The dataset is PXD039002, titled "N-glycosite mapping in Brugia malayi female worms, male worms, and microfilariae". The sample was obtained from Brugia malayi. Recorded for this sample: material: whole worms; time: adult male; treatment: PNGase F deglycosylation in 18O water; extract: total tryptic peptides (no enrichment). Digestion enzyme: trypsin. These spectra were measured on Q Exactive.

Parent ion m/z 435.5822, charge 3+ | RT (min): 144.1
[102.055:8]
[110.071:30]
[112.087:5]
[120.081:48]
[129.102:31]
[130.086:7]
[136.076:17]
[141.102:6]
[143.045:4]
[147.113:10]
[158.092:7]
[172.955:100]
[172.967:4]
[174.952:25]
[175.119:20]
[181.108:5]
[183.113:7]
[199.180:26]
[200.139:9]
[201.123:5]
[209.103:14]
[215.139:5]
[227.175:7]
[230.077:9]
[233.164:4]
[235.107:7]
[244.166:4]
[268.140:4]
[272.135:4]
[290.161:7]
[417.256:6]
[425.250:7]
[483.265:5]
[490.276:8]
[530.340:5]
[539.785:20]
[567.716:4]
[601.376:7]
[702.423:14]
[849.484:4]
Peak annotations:
* 175.119 = y1 +R
* 417.256 = y3 +KN
* 530.340 = y4 +L
* 601.376 = y5 +A
* 702.423 = y6 +T
* 425.250 = y7++ +F
* 539.785 = y9++ +ND
* 227.175 = b2 +LI
* 158.092 = y1-NH3
* 272.135 = y2-NH3
* 199.180 = a2
* 112.087 = immonium R-NH3
* 120.081 = immonium F
Best candidate: LINDFTALKNR
Confidence: confident, 99%
Modified residues: none
Formula: C58H97N17O17
Calculated monoisotopic mass: 1303.7248 Da
Mass error: -0.0 ppm
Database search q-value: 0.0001
Taxon: Brugia malayi
Order taken from the database: N3-D4, K9-N10